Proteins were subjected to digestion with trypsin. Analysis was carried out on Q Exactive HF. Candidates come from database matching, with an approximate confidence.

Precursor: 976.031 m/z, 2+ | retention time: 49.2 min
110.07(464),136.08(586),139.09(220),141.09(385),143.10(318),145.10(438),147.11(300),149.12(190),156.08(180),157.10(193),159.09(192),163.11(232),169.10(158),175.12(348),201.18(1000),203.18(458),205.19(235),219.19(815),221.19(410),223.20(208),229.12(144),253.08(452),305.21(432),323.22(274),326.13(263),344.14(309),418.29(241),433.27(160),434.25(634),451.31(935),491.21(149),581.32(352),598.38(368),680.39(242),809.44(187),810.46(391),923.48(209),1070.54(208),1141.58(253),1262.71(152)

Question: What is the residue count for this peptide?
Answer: Peptide length = 11 residues.

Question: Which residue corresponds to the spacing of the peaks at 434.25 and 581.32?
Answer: Subtraction gives 147.07, which matches the residue mass of phenylalanine (F) (147.07).

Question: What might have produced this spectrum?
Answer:
* [iTRAQ8plex]-EFVENFAPDFK[iTRAQ8plex], probability 90%

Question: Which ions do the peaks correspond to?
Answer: 451.31 -> y1 | 434.25 -> b1 | 810.46 -> y4 | 598.38 -> y2 | 581.32 -> b2 | 1141.58 -> b7 | 680.39 -> b3 | 923.48 -> b5 | 1070.54 -> b6 | 809.44 -> b4

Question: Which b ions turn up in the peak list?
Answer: b1, b2, b3, b4, b5, b6 and b7.